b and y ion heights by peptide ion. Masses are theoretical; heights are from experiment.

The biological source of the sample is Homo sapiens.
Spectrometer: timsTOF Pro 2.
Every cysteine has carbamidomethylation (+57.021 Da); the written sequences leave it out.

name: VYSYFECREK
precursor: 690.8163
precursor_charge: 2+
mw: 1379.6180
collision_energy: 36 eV
mass: [263.139,350.171,432.257,513.234,592.287,721.330,789.345,868.398,949.376,1031.462,1105.477,1118.494,1234.520,1281.557]
rel: [25,40,36,15,45,100,20,62,3,34,20,69,27,24]
annotation: ["b2","b3","y3","b4","y4","y5","b6","y6","b7","y7","b8","y8","b9","y9"]

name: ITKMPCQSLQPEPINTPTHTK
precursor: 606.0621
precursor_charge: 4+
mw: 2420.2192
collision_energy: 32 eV
mass: [248.160,430.212,456.251,473.728,474.274,504.777,530.270,583.320,594.299,617.825,684.367,707.347,731.358,738.396,781.912,798.410,859.416,911.495,946.448,974.483,1008.547,1059.533,1087.540,1137.590,1187.591,1234.643]
rel: [74,57,42,75,6,100,33,55,11,50,40,53,25,51,49,72,81,36,59,44,83,49,35,31,32,32]
annotation: ["y2","b7++","y8++","b8++","b4","y9++","b9++","y5","b10++","y11++","y6","b12++","b6","y13++","y14++","y7","b7","y8","b8","y17++","y9","b9","b19++","y10","b10","y11"]

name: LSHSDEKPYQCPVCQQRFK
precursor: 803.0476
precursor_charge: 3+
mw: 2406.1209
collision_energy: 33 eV
mass: [540.241,611.795,669.284,675.824,797.379,805.882,866.430,1035.480]
rel: [89,83,66,91,100,67,82,90]
annotation: ["b5","y9++","b6","y10++","b7","y12++","y6","y16++"]

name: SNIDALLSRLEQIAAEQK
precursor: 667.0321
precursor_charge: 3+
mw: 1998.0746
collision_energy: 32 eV
mass: [202.082,273.648,275.171,315.166,394.219,404.214,430.193,458.740,475.251,485.769,501.230,515.282,542.311,546.288,593.333,606.833,614.314,636.849,659.372,670.862,693.391,727.398,727.404,749.933,762.923,785.452,787.431,798.441,814.430,842.965,862.963,899.507,916.473,926.992,956.529,970.532,1029.557,1083.616,1212.658,1272.691,1340.717,1385.775,1498.859,1524.838]
rel: [4,2,5,14,3,2,7,2,6,3,14,1,6,10,8,3,10,16,6,2,37,3,3,6,5,32,8,1,1,100,1,32,3,2,5,2,3,2,2,1,1,1,1,2]
annotation: ["b2","y5++","y2","b3","y7++","y3","b4","y8++","y4","b9++","b5","y9++","b10++","y5","y10++","b11++","b6","y11++","y6","b12++","y12++","b7","b13++","y13++","b14++","y14++","y7","b15++","b8","y15++","b16++","y16++","y8","b17++","y17++","b9","y9","b10","b11","y11","b12","y12","y13","b14"]

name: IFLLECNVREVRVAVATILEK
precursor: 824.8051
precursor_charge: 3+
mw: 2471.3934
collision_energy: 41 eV
mass: [573.310,616.370,637.832,687.366,986.046,993.544,1042.588,1050.086,1145.614,1180.162,1198.752,1274.656]
rel: [80,50,63,67,62,40,73,47,29,100,36,36]
annotation: ["b9++","b5","b10++","b11++","b17++","y17++","b18++","y18++","b9","y20++","y11","b10"]